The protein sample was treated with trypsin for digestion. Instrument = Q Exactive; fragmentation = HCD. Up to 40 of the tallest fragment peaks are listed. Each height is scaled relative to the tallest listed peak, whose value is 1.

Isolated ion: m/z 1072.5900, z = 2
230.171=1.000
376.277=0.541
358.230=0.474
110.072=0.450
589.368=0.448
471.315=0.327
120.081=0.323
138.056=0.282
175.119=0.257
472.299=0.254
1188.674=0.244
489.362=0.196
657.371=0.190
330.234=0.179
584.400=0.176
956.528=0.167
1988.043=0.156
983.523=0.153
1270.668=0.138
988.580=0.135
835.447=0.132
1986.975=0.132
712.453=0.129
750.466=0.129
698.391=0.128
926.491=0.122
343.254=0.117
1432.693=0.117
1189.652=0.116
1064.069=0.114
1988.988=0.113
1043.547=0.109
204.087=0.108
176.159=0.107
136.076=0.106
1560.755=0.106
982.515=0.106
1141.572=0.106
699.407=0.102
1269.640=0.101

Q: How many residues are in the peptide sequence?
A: The peptide is 17 residues long.

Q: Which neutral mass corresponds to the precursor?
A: Neutral mass: 2143.165 Da; formula: (m/z − 1.00728) × 2.

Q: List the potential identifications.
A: [+229.1629]-QLLQEDSLNVADLTSLR 0.99

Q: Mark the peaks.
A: 175.119 (y(1)); 230.171 (cleaved tag); 330.234 (a(1)); 358.230 (b(1)); 471.315 (b(2)); 584.400 (b(3)); 589.368 (y(5)); 712.453 (b(4)); 956.528 (b(6)); 1043.547 (b(7)); 1064.069 (precursor-NH3^2); 1188.674 (y(11))

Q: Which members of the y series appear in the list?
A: y1, y5 and y11.

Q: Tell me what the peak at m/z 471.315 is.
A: m/z: 471.315 | Ion: b(2) | Description: the first 2 residues (QL), charge 1+

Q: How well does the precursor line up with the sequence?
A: Theoretical m/z = 1072.5917, thus error = -1.5 ppm.